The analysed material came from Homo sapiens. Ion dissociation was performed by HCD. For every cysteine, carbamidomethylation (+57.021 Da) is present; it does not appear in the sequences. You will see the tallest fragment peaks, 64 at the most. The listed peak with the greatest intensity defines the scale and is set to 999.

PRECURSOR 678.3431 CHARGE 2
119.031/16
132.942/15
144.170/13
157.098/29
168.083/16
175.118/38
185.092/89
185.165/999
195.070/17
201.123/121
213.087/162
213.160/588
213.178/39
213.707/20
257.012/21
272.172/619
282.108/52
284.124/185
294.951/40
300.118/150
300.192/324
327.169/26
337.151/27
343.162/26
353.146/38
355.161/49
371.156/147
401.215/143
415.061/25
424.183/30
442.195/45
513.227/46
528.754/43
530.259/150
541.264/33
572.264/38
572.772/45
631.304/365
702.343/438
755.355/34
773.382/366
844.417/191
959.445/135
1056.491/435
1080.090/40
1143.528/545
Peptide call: VISPDAAATEEPR (confidence 99%)
Modifications: none
Formula: C57H94N16O22
Calculated mass: 1354.6729 Da
Share of listed intensity explained: 92%
Bond coverage: 11 of 12
Taxon: Homo sapiens
Interpreted peaks:
157.098: int. SP-28
175.118: y1
185.092: int. SP
185.165: a2
201.123: int. IS
213.087: int. PD
213.160: b2
272.172: y2
282.108: int. SPD-18
284.124: int. PDA
300.118: int. SPD
300.192: b3
343.162: y6-17^2
355.161: int. PDAA
371.156: int. SPDA
401.215: y3
513.227: y4-17
528.754: y10^2
530.259: y4
572.264: y11^2
631.304: y5
702.343: y6
773.382: y7
844.417: y8
959.445: y9
1056.491: y10
1143.528: y11